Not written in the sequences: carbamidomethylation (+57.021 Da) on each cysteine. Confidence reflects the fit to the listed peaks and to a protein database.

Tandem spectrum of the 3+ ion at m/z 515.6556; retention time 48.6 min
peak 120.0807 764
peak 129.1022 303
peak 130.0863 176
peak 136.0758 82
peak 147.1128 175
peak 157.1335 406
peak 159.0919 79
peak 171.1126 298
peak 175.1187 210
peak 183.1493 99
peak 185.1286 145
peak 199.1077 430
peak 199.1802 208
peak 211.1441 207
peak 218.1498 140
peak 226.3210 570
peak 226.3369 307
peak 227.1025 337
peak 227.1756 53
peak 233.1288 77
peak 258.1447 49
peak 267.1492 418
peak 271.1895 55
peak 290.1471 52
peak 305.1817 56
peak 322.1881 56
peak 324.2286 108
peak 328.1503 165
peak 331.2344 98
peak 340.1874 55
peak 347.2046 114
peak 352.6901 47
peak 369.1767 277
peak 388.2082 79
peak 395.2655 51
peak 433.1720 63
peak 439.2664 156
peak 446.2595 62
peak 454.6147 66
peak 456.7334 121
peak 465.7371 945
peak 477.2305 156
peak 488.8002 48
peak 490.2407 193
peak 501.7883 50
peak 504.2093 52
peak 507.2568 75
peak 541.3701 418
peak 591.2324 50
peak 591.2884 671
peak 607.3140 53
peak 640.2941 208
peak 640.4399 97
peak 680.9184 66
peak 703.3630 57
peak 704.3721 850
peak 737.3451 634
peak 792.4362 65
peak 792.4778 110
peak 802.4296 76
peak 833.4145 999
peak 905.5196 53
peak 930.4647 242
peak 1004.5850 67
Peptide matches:
1. ALHEKVNIVPLIAK 0.99
Precursor mass error: -0.0 ppm; Intensity explained: 18%; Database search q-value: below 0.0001; Order not shown by the fragments: A1-L2, E4-N7, P10-L11
Fragment matches:
peak 120.0807 764 unknown
peak 129.1022 303 y_1-H2O
peak 130.0863 176 y_1-NH3
peak 136.0758 82 unknown
peak 147.1128 175 y_1
peak 157.1335 406 a_2
peak 159.0919 79 unknown
peak 171.1126 298 unknown
peak 175.1187 210 unknown
peak 183.1493 99 unknown
peak 185.1286 145 b_2
peak 199.1077 430 unknown
peak 199.1802 208 unknown
peak 211.1441 207 unknown
peak 218.1498 140 y_2
peak 226.3210 570 unknown
peak 226.3369 307 unknown
peak 227.1025 337 unknown
peak 227.1756 53 unknown
peak 233.1288 77 unknown
peak 258.1447 49 unknown
peak 267.1492 418 unknown
peak 271.1895 55 y_5++
peak 290.1471 52 unknown
peak 305.1817 56 unknown
peak 322.1881 56 b_3
peak 324.2286 108 unknown
peak 328.1503 165 unknown
peak 331.2344 98 y_3
peak 340.1874 55 unknown
peak 347.2046 114 unknown
peak 352.6901 47 unknown
peak 369.1767 277 unknown
peak 388.2082 79 b_7-NH3++
peak 395.2655 51 unknown
peak 433.1720 63 unknown
peak 439.2664 156 unknown
peak 446.2595 62 unknown
peak 454.6147 66 unknown
peak 456.7334 121 unknown
peak 465.7371 945 unknown
peak 477.2305 156 unknown
peak 488.8002 48 unknown
peak 490.2407 193 unknown
peak 501.7883 50 unknown
peak 504.2093 52 unknown
peak 507.2568 75 unknown
peak 541.3701 418 y_5
peak 591.2324 50 unknown
peak 591.2884 671 unknown
peak 607.3140 53 unknown
peak 640.2941 208 unknown
peak 640.4399 97 y_6
peak 680.9184 66 y_12++
peak 703.3630 57 unknown
peak 704.3721 850 unknown
peak 737.3451 634 unknown
peak 792.4362 65 b_7
peak 792.4778 110 unknown
peak 802.4296 76 unknown
peak 833.4145 999 unknown
peak 905.5196 53 b_8
peak 930.4647 242 unknown
peak 1004.5850 67 b_9
Likely interfering peptide: TPELTWER, charge 2, m/z 516.26; its peaks: y_1 175.1187, b_2 199.1077, b_3 328.1503, y_3 490.2407, y_4 591.2884, y_5 704.3721, y_6 833.4145, y_7 930.4647

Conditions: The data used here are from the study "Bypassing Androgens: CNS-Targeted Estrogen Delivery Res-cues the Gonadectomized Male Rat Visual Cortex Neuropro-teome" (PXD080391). This sample is of Rattus norvegicus origin. Sample details: strain: Brown Norway; material: visual cortex; treatment: orchiectomy. Peptides were produced with trypsin as the protease. Measurements were performed with Orbitrap Exploris 480 as the instrument.